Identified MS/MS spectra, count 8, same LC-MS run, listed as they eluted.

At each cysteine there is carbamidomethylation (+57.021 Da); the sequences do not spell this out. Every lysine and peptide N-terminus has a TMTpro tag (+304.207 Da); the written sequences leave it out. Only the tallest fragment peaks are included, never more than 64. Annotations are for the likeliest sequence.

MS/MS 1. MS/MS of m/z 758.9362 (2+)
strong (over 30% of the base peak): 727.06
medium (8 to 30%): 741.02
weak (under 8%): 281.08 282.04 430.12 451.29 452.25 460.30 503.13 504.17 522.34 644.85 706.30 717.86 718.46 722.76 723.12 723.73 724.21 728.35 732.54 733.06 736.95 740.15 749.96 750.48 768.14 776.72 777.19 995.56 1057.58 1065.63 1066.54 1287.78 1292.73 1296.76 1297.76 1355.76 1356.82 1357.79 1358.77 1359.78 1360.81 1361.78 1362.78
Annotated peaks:
451.29 y1
522.34 y2
749.96 precursor-H2O++
995.56 b6
1066.54 b7
Proposed sequence: M(+15.99)TTNNLAK 90%

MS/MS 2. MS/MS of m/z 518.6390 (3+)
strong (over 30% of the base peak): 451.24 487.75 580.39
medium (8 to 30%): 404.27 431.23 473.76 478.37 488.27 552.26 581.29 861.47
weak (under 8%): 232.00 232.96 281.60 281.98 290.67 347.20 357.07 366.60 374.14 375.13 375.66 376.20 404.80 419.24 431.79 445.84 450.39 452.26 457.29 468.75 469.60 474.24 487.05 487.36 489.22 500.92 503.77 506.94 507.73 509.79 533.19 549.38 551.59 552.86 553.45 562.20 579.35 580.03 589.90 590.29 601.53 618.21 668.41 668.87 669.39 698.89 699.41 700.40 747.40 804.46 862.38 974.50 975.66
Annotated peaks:
290.67 y2++
347.20 y3++
375.66 y4++
404.27 y5++
431.23 b6++
451.24 y1
452.26 y1 isotope
468.75 y6++
487.36 b2-H2O
487.75 b7++
552.26 b8++
580.39 y2
581.29 y2 isotope
747.40 b4
804.46 b5
861.47 b6
862.38 b6 isotope
974.50 b7
975.66 b7 isotope
Proposed sequence: EAIEGGIEK 99%

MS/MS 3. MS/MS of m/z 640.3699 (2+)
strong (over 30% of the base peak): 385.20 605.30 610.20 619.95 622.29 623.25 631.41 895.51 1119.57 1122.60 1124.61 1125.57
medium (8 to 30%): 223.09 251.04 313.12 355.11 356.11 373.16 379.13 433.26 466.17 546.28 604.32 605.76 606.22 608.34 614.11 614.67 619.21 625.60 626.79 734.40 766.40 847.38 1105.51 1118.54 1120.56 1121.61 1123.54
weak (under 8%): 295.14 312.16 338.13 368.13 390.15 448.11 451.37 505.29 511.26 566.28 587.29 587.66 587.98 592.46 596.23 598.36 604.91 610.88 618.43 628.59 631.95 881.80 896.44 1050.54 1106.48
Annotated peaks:
385.20 y3
433.26 b1
546.28 b2
631.41 precursor-H2O++
734.40 y6
766.40 b4
847.38 y7
895.51 b5
896.44 b5 isotope
1105.51 b7
1106.48 b7 isotope
Proposed sequence: QLGYEPLR 90%

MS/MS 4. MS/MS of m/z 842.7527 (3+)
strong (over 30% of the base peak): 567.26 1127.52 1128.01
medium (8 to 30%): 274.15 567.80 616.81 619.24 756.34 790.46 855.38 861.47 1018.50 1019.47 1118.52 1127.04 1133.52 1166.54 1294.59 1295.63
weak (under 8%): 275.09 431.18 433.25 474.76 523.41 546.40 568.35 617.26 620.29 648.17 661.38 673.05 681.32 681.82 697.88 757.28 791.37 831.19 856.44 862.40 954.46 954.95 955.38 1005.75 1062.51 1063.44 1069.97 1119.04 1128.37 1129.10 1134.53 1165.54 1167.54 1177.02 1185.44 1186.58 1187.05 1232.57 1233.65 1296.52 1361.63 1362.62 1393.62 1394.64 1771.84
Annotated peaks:
274.15 y2
433.25 b1
546.40 b2
567.26 b8++
616.81 b9++
619.24 y5
620.29 y5 isotope
661.38 b3
681.32 b10++
756.34 y6
757.28 y6 isotope
790.46 b4
791.37 b4 isotope
855.38 y7
856.44 y7 isotope
861.47 b5
862.40 b5 isotope
954.46 b14++
1018.50 y8
1062.51 b7
1063.44 b7 isotope
1118.52 b17-NH3++ or b17-H2O++
1127.52 b17++
1133.52 b8
1134.53 b8 isotope
1165.54 y9
1232.57 b9
1294.59 y10
1361.63 b10
1362.62 b10 isotope
1393.62 y11
Proposed sequence: QIDEASNAVEFYVHTEDVR 99%

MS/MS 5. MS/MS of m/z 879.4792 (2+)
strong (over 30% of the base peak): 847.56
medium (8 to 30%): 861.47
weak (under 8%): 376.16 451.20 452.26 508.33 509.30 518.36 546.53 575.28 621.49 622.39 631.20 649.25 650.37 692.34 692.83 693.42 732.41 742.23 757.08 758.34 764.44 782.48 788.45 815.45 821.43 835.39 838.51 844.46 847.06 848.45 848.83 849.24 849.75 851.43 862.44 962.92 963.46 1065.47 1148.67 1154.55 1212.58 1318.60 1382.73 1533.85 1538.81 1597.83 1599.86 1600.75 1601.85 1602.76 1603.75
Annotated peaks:
693.42 b4
1382.73 y13
Proposed sequence: AAVM(+15.99)ALSYVAQSAR 90%

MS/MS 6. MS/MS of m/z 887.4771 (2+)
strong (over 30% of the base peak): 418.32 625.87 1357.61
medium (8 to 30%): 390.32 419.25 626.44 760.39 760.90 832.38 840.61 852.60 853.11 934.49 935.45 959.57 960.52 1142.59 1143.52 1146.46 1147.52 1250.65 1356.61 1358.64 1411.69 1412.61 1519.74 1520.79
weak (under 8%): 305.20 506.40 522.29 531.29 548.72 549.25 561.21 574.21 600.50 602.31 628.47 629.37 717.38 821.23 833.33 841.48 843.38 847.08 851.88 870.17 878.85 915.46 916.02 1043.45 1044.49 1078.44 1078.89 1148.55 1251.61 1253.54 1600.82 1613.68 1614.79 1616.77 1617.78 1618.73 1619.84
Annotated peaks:
390.32 a1
418.32 b1
419.25 b1 isotope
506.40 y4
600.50 a3
602.31 y6-H2O
628.47 b3
840.61 b5
934.49 y9
1146.46 y11
1250.65 b10-H2O
1251.61 b10-H2O isotope
1356.61 y13
Proposed sequence: IPIPDGWAGGTTER 90%

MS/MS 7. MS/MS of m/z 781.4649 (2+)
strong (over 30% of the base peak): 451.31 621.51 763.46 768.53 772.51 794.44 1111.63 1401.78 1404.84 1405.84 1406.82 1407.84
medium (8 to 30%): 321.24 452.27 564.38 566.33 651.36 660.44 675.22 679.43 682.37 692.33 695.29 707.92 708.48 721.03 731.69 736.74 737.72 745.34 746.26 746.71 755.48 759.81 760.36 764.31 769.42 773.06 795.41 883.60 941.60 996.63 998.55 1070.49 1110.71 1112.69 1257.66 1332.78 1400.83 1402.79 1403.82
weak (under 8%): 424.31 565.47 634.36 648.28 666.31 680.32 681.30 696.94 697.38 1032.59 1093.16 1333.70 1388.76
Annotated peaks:
424.31 a1
451.31 y1
452.27 b1
564.38 y2
566.33 b2
621.51 y3
651.36 a3
679.43 b3
680.32 b3 isotope
768.53 y4
769.42 y4 isotope
772.51 precursor-H2O++
794.44 b4
795.41 b4 isotope
883.60 y5
941.60 b5
996.63 y6
998.55 b6
1110.71 y7
1111.63 b7
1112.69 b7 isotope
Proposed sequence: FNLDFGLK 99%

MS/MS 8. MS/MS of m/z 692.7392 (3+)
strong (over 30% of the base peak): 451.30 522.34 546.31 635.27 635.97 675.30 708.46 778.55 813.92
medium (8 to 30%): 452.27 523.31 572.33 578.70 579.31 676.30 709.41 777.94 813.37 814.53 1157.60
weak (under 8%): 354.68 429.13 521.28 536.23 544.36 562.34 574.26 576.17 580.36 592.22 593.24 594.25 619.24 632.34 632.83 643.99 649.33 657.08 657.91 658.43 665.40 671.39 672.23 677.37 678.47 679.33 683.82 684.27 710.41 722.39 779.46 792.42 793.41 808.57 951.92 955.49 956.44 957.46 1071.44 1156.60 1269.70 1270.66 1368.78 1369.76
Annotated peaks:
451.30 y1
452.27 y1 isotope
521.28 b6++
522.34 y2
523.31 y2 isotope
578.70 b7++
632.34 b3
635.27 b8++
649.33 y8++
708.46 y3
709.41 y3 isotope
777.94 b10++
813.92 b11++
1156.60 b7
1269.70 b8
1368.78 b9
Proposed sequence: LTLFDFDLVWAK 99%

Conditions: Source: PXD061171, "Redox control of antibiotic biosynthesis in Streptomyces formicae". Species of origin: Streptomyces formicae. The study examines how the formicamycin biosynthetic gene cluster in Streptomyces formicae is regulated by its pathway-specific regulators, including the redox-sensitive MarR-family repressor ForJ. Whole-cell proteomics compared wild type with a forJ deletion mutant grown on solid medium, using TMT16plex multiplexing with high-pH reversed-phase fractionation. Experimental condition: material: whole-cell biomass; medium: SFM agar; time: 5 days growth. Digestion protease: trypsin. MS/MS on Orbitrap Eclipse, fragmentation by CID. Fragment masses are of low resolution, good to about 0.5 m/z.